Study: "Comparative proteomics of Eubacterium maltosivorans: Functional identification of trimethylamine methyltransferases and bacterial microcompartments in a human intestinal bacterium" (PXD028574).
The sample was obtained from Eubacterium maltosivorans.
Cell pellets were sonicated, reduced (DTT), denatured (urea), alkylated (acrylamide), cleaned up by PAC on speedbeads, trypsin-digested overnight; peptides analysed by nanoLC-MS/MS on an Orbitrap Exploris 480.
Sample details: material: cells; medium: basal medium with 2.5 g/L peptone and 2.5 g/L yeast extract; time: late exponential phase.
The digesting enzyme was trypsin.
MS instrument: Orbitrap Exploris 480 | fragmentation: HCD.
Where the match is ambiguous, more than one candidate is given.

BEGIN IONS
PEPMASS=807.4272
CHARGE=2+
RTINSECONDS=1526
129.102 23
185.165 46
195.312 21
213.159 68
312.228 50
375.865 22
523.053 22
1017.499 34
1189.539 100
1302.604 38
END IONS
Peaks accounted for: y9 = 1017.50, y11 = 1189.54, y12 = 1302.60, b2 = 213.16, b3 = 312.23, a2 = 185.17
First choice: LVVIGDNADINDVTR, 90%
Modified residues: none; Formula: C68H116N20O25; Calculated monoisotopic mass: 1612.8420 Da; Precursor error: -1.4 ppm; Explained intensity: 79%; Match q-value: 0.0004; Source protein: TrkA family potassium uptake protein (CPZ25_003500, A0A4P9C6V2); Protein positions: 202-216; Taxon: Eubacterium maltosivorans; Residues the ladder does not order: L1-V2, G5-D6, N7-R15